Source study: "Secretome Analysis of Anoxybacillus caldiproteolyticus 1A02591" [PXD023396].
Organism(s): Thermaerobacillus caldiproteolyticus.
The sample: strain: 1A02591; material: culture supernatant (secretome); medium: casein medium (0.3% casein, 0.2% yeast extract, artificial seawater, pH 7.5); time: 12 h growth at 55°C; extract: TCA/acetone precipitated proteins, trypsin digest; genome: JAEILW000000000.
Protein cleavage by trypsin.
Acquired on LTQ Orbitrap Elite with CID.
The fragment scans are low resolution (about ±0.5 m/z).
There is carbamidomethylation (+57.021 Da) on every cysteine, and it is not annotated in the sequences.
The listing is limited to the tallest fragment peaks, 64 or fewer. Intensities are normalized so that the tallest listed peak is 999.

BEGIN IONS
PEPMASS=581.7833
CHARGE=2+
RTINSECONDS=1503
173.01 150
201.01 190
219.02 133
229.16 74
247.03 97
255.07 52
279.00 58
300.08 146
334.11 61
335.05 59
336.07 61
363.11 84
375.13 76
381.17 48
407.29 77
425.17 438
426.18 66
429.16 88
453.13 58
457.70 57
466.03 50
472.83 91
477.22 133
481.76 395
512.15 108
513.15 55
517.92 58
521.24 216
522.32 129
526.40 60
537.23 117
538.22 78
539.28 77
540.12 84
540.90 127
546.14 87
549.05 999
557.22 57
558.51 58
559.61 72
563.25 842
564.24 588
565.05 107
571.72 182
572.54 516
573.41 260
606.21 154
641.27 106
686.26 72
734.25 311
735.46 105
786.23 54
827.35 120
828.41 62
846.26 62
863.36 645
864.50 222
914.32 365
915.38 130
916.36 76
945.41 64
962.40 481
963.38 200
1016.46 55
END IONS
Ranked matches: {"SLVEQENSEK": 0.99}
Elemental formula: C47H79N13O21 | Monoisotopic mass: 1161.5513 Da | Mass error: +0.6 ppm | Cleavages seen: 7 of 9 | Source protein: Prephenate dehydrogenase (HNR31_001815, A0A7V9Z6M4)
Annotation: a_2+ 173.01, b_2+ 201.01, b_3+ 300.08, y_3+ 363.11, b_4+ 429.16, y_8-H2O++ 472.83, y_4+ 477.22, y_8++ 481.76, b_5-NH3+ 540.12, b_5+ 557.22, precursor-H2O++ 572.54, y_5+ 606.21, b_6+ 686.26, y_6+ 734.25, y_7-NH3+ 846.26, y_7+ 863.36, y_7+ 13C 864.50, y_8-NH3+ 945.41, y_8+ 962.40, y_8+ 13C 963.38, b_9+ 1016.46